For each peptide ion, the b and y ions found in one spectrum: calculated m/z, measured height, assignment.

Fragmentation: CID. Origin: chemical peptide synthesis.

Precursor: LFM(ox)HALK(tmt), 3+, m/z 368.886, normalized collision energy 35
245.184	2	y2²⁺
261.160	12	b2
273.131	3	b4²⁺
280.702	3	y3²⁺
308.649	13	b5²⁺
349.232	14	y4²⁺
376.276	31	y1
408.195	11	b3
422.749	100	y5²⁺
489.360	14	y2
496.283	96	y6²⁺
545.254	5	b4
560.397	5	y3
616.291	4	b5
697.456	1	y4

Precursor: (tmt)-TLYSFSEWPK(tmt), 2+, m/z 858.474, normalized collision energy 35
331.218	13	b1
376.276	21	y1
444.302	22	b2
473.328	100	y2
607.365	30	b3
659.408	42	y3
694.397	21	b4
788.450	10	y4
841.466	17	b5
875.482	20	y5
928.498	15	b6
1022.551	18	y6
1057.540	72	b7
1109.583	32	y7
1243.620	49	b8
1272.646	24	y8
1340.672	1	b9
1385.730	9	y9

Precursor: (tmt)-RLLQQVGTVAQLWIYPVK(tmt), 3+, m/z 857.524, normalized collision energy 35
286.702	1	y3²⁺
368.234	3	y4²⁺
376.276	15	y1
475.344	5	y2
512.827	1	b7²⁺
563.351	5	b8²⁺
572.397	100	y3
574.357	3	y7²⁺
612.439	9	b3
648.404	9	b10²⁺
712.433	44	b11²⁺
735.460	94	y4
740.498	1	b4
768.975	83	b12²⁺
802.474	3	y12²⁺
862.014	37	b13²⁺
868.557	1	b5
918.557	92	b14²⁺
967.625	5	b6
1000.088	72	b15²⁺
1034.624	29	y6
1036.609	3	y16²⁺
1098.149	6	b17²⁺
1125.694	3	b8
1147.708	8	y7
1224.763	5	b9
1275.766	3	y8
1295.800	4	b10
1346.803	3	y9
1423.858	3	b11
1536.942	6	b12
1723.022	1	b13
1836.106	3	b14

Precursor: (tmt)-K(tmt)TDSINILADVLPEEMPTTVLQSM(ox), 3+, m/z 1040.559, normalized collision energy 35
559.335	3	b6²⁺
615.877	3	b7²⁺
672.419	5	b8²⁺
707.937	6	b9²⁺
765.451	23	b10²⁺
803.503	2	b3
814.985	54	b11²⁺
871.527	100	b12²⁺
892.444	4	y8
920.053	1	b13²⁺
1023.485	3	y9
1114.616	12	b16²⁺
1264.190	2	b19²⁺
1313.724	5	b20²⁺
1370.266	3	b21²⁺
1378.623	24	y12
1434.296	3	b22²⁺
1491.707	5	y13

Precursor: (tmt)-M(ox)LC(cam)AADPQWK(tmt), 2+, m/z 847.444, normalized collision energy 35
376.276	4	y1
377.206	2	b1
490.290	1	b2
562.355	5	y2
650.320	2	b3
659.345	2	y9²⁺
721.357	3	b4
787.466	100	y4
792.395	3	b5
902.493	3	y5
907.422	57	b6
973.530	2	y6
1044.568	3	y7
1132.533	1	b8
1204.598	2	y8
1317.682	3	y9
1318.612	3	b9

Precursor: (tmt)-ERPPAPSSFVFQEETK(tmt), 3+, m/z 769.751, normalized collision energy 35
258.161	5	b2²⁺
355.213	3	b4²⁺
359.213	5	b1
368.208	2	y4²⁺
376.276	38	y1
390.732	2	b5²⁺
432.237	2	y5²⁺
439.258	2	b6²⁺
477.323	50	y2
482.774	3	b7²⁺
505.771	10	y6²⁺
515.314	4	b2
526.290	14	b8²⁺
599.825	55	b9²⁺
606.366	58	y3
649.359	100	b10²⁺
672.356	3	y9²⁺
709.419	8	b4
715.872	6	y10²⁺
722.893	58	b11²⁺
735.409	68	y4
780.457	6	b5
786.922	62	b12²⁺
848.443	2	y13²⁺
851.444	81	b13²⁺
863.467	28	y5
877.509	2	b6
896.970	9	y14²⁺
915.965	42	b14²⁺
964.541	1	b7
966.489	23	b15²⁺
975.020	9	y15²⁺
1010.536	73	y6
1051.573	6	b8
1109.604	14	y7
1198.642	8	b9
1256.672	2	y8
1297.710	19	b10
1444.779	3	b11
1527.789	5	y11
1572.837	2	b12
1701.880	1	b13
1792.932	1	y14

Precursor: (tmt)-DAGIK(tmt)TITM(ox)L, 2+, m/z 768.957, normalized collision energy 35
279.137	1	y2
345.197	30	b1
380.185	4	y3
416.234	9	b2
472.302	19	b5²⁺
473.256	9	b3
522.826	36	b6²⁺
579.368	93	b7²⁺
586.340	14	b4
594.317	1	y5
629.892	100	b8²⁺
703.410	37	b9²⁺
943.598	9	b5
951.575	12	y6
1044.645	4	b6
1064.659	2	y7
1121.680	7	y8
1157.729	14	b7
1192.717	17	y9
1258.777	4	b8

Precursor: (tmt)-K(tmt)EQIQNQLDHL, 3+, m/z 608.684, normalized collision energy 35
269.161	5	y2
358.739	3	b2²⁺
384.188	2	y3
422.768	3	b3²⁺
479.310	5	b4²⁺
543.340	10	b5²⁺
587.428	8	b1
600.361	3	b6²⁺
664.390	18	b7²⁺
720.932	19	b8²⁺
739.373	1	y6
778.446	100	b9²⁺
846.975	3	b10²⁺